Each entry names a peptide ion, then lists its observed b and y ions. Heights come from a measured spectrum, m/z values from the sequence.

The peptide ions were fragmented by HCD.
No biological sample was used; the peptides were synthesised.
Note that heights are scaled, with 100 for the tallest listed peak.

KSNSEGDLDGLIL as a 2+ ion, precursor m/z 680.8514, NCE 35
1003.4327 <100> [b10]
1116.5167 <100> [b11]
245.1860 <75> [y2]
718.3002 <40> [b7]
831.3843 <18> [b8]
132.1019 <15> [y1]
946.4113 <15> [b9]
546.2518 <10> [b5]
502.2200 <9> [b10++]
473.7093 <7> [b9++]
417.2092 <5> [b4]
603.2733 <5> [b6]
330.1772 <4> [b3]
1229.6008 <4> [b12]
359.6537 <3> [b7++]
416.1958 <3> [b8++]
216.1343 <2> [b2]

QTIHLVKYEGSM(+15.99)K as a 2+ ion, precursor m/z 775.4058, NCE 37
230.1135 <100> [b2]
957.4710 <95> [y8]
147.1128 <59> [y1]
593.3406 <54> [b5]
480.2565 <51> [b4]
711.3765 <51> [y12++]
438.2017 <46> [y4]
730.3076 <46> [y6]
858.4026 <39> [y7]
1207.6140 <37> [y10]

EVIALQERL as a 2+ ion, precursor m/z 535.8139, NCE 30
729.4254 <100> [y6]
842.5094 <61> [y7]
658.3882 <59> [y5]
545.3042 <56> [y4]
229.1183 <44> [b2]
417.2456 <17> [y3]
342.2024 <11> [b3]
421.7584 <11> [y7++]
329.6978 <8> [y5++]
413.2395 <8> [b4]
288.2030 <5> [y2]
365.2163 <3> [y6++]
132.1019 <2> [y1]

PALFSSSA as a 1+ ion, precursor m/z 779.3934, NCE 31
282.1812 <100> [b3]
169.0972 <65> [b2]
429.2496 <30> [b4]
516.2817 <14> [b5]
498.2195 <8> [y5]
264.1190 <5> [y3]
603.3137 <5> [b6]
177.0870 <4> [y2]
351.1510 <4> [y4]

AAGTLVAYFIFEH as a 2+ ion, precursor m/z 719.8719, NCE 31
926.4407 <100> [y7]
432.1878 <70> [y3]
1025.5090 <69> [y8]
156.0768 <48> [y1]
855.4036 <45> [y6]
692.3402 <37> [y5]
301.1506 <35> [b4]
545.2719 <32> [y4]
285.1194 <25> [y2]
414.2347 <21> [b5]
1138.5931 <21> [y9]
143.0815 <20> [b2]
200.1030 <13> [b3]
513.3031 <11> [b6]
584.3402 <7> [b7]
1296.6624 <7> [y11]
1239.6409 <3> [y10]
428.2054 <2> [y6++]